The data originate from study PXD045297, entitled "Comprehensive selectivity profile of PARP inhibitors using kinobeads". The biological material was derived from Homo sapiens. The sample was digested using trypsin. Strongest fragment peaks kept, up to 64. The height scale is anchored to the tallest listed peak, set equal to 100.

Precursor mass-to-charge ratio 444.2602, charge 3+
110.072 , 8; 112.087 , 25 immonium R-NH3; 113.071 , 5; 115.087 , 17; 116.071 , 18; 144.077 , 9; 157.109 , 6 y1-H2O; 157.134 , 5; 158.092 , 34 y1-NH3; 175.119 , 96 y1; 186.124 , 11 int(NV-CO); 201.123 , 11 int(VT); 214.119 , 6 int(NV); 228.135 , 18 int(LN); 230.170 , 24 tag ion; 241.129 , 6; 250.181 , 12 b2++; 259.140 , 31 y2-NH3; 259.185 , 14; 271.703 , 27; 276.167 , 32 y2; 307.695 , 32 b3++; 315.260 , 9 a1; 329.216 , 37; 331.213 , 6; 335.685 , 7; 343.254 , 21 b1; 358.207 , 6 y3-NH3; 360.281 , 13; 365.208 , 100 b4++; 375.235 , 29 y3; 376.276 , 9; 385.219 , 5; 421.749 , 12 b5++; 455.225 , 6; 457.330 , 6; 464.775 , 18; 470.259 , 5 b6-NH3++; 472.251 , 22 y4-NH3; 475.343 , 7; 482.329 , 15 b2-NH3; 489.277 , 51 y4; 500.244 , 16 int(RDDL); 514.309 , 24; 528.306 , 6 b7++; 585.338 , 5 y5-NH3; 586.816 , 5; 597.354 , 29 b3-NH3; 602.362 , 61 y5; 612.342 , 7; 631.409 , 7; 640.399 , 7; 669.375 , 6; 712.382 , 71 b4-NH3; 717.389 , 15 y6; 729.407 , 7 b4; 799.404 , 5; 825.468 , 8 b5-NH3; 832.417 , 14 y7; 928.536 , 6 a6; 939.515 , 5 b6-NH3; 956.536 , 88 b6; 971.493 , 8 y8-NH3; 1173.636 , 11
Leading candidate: (tmt)-LRDDLNVTR
Posterior probability: 99%
Mods: a TMT 6/10/11-plex tag on the N-terminus; Bonds covered: 8 of 8; Protein's organism: Homo sapiens; Precursor neutral mass: 1329.759 Da; Order not fixed by the main ion series: none